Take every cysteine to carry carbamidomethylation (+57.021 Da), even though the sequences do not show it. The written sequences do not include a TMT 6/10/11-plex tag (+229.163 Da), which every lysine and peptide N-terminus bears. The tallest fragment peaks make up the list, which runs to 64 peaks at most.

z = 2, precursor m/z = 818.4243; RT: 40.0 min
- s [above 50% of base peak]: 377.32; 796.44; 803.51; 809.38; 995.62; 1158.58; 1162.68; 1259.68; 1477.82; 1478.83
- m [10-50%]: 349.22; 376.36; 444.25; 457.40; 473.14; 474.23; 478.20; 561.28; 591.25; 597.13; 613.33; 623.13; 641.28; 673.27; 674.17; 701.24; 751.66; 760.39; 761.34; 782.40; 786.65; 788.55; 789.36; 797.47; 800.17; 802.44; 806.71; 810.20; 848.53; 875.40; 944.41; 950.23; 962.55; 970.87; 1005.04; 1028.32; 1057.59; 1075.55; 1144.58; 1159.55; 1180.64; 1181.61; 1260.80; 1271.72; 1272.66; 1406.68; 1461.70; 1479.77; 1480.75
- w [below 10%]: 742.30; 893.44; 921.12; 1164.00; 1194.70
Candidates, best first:
- FTYFSSLSPMAR (0.99)
Intensity explained: 51% | Source protein: Uncharacterized protein C1orf198 (C1orf198, Q9H425) | Position in protein: 30-41 | Order not shown by the fragments: P9-A11
Peak identities: 349.22 [a1+], 377.32 [y3+ or b1+], 474.23 [y4+], 478.20 [b2+], 561.28 [y5+], 613.33 [a3+], 641.28 [b3+], 674.17 [y6+], 760.39 [a4+], 761.34 [y7+], 788.55 [b4+], 789.36 [b4+ 13C], 809.38 [p-H2O++], 848.53 [y8+], 875.40 [b5+], 962.55 [b6+], 995.62 [y9+], 1057.59 [b7-H2O+], 1075.55 [b7+], 1144.58 [b8-H2O+], 1158.58 [y10+], 1159.55 [y10+ 13C], 1162.68 [b8+], 1259.68 [y11+], 1260.80 [y11+ 13C], 1461.70 [b11+]

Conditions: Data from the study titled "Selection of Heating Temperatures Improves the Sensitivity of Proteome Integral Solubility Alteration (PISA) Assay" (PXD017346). The sample was taken from Homo sapiens. Lysates reduced (TCEP), alkylated (iodoacetamide), SP3 on-bead Lys-C/trypsin digestion, TMT labelling, pooling, high-pH reversed-phase fractionation into 24 fractions; LC-MS/MS with FAIMS on Orbitrap Fusion. Experimental condition: material: cell line lysate. Proteins were proteolysed with trypsin. The mass spectrometer used was Orbitrap Fusion, with CID as the fragmentation method. Fragment m/z values are accurate only to about 0.5.